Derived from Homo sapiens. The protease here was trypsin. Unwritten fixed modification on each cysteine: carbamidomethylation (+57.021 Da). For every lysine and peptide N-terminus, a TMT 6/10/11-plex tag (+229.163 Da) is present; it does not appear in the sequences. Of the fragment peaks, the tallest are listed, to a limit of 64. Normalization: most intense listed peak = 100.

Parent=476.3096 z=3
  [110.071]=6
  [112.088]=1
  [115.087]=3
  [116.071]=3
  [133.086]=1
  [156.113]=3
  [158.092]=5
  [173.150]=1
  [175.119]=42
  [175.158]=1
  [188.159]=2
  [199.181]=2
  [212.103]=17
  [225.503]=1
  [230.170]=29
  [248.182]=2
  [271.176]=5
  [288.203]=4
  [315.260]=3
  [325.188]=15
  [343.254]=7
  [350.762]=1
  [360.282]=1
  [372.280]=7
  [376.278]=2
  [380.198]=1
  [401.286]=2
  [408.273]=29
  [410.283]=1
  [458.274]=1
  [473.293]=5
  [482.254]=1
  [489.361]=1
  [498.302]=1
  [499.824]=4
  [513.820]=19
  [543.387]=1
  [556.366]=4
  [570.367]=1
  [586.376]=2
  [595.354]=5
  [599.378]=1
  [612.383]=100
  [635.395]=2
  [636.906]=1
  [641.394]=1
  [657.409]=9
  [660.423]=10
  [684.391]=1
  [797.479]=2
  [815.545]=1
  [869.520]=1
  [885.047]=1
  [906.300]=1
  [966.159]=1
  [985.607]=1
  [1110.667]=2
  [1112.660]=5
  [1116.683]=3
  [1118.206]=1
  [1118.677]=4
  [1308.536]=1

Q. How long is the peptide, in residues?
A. Its length is 8 residues.

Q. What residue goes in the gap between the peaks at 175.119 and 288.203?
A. The residue mass of leucine or isoleucine (L/I) is 113.084, which matches the gap of 113.084.

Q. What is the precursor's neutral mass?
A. 1425.907 Da = 3 × (m/z − 1.00728).

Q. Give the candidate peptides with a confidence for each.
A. {"LKDPNIIR": "99%"}

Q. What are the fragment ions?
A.
112.088 immonium R-NH3
158.092 y1-NH3
175.119 y1
212.103 internal PN
230.170 tag ion
271.176 y2-NH3
288.203 y2
315.260 a1
325.188 internal PNI
343.254 b1
350.762 b2^2
401.286 y3
408.273 b3^2
473.293 internal KD
498.302 y4-NH3
513.820 b5^2
570.367 b6^2
595.354 y5-NH3
612.383 y5
684.391 internal KDPN
815.545 b3

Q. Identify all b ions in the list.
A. b1, b2, b3, b5 and b6.

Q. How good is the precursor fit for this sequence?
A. The error is -0.3 ppm relative to the theoretical m/z of 476.3097.

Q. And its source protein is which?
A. Epithelial discoidin domain-containing receptor 1 (DDR1, Q08345), residues 679 to 686.